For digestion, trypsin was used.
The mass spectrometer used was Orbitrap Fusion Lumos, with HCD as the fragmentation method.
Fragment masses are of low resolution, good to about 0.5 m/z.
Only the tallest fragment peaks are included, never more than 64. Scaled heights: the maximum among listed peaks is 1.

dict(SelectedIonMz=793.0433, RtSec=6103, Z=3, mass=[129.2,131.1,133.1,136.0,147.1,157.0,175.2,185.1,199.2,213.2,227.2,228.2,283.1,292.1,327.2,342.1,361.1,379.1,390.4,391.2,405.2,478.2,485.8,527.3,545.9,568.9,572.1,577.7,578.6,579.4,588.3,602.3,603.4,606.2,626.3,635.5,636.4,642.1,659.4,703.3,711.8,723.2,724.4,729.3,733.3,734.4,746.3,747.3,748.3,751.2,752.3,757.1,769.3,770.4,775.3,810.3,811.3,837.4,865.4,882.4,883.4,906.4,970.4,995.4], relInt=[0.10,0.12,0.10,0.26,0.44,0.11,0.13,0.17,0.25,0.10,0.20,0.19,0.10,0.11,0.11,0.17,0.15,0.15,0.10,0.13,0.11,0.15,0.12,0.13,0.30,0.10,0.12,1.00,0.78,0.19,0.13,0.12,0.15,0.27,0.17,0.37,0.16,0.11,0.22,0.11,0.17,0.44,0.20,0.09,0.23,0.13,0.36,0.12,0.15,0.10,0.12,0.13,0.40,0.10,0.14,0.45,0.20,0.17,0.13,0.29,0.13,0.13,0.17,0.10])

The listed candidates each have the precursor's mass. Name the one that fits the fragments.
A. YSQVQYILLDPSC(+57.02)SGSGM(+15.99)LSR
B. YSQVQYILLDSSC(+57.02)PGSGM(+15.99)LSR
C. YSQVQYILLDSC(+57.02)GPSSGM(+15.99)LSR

Option A.

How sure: confident, 99%
Assignments:
136.0  imm Y
157.0  y(1)-H2O
175.2  y(1)
361.1  b(3)-H2O
379.1  b(3)
478.2  b(4)
485.8  y(9)++
577.7  y(11)++
588.3  b(5)-H2O
603.4  b(10)-H2O++
606.2  b(5)
635.5  y(12)++
723.2  y(7)
724.4  y(7) isotope
748.3  y(14)++
752.3  b(6)-NH3
769.3  b(6)
770.4  b(6) isotope
810.3  y(8)
811.3  y(8) isotope
882.4  b(7)
883.4  b(7) isotope
970.4  y(9)
995.4  b(8)